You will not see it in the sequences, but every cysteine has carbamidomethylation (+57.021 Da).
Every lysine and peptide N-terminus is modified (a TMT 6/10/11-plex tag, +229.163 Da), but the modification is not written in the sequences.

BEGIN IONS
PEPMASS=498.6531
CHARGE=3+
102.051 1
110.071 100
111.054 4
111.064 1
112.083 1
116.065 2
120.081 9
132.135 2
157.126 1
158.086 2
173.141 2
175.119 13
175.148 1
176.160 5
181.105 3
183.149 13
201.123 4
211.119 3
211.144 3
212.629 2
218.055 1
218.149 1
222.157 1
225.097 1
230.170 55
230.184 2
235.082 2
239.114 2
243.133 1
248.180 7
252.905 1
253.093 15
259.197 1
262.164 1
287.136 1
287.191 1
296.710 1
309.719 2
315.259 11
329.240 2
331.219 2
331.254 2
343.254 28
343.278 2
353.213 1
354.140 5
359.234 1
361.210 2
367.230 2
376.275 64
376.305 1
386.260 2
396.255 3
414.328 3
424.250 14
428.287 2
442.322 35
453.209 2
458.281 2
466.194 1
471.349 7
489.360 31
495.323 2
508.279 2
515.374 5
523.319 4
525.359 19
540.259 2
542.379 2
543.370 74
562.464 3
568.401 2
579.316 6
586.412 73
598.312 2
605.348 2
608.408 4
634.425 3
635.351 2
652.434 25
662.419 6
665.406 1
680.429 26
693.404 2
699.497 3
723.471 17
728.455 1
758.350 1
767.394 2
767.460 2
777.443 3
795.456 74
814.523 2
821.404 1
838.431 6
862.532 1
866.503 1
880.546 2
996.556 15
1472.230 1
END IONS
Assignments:
376.275 y1 +K
489.360 y2 +I
586.412 y3 +P
699.497 y4 +I
814.523 y5 +D
343.254 b1 +I
442.322 b2 +V
543.370 b3 +T
680.429 b4 +H
795.456 b5 +D
471.349 y2-H2O
568.401 y3-H2O
525.359 b3-H2O
662.419 b4-H2O
777.443 b5-H2O
315.259 a1
414.328 a2
515.374 a3
652.434 a4
767.460 a5
183.149 internal IP-CO
201.123 internal VT
211.119 internal TH-CO
211.144 internal IP
225.097 internal HD-CO
239.114 internal TH
253.093 internal HD
354.140 internal THD
453.209 internal VTHD
110.071 immonium H
230.170 cleaved tag
Hits: {"IVTHDIPIK": "near certain"}
Mods: only the fixed ones
Chemical formula: C64[13C]8H122N14[15N]2O17
Theoretical neutral mass: 1492.9383 Da
Error: -0.6 ppm
Matched intensity: 78%
Bond coverage: 8 of 8
Protein match: Checkpoint protein HUS1 (HUS1, O60921)
Location: 128-136
Species: Homo sapiens
Observed mass: 1492.937 Da

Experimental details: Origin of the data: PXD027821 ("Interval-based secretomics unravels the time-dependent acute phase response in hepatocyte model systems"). Biological source: Homo sapiens. The peptides come from proteins digested with trypsin. The data come from Q Exactive.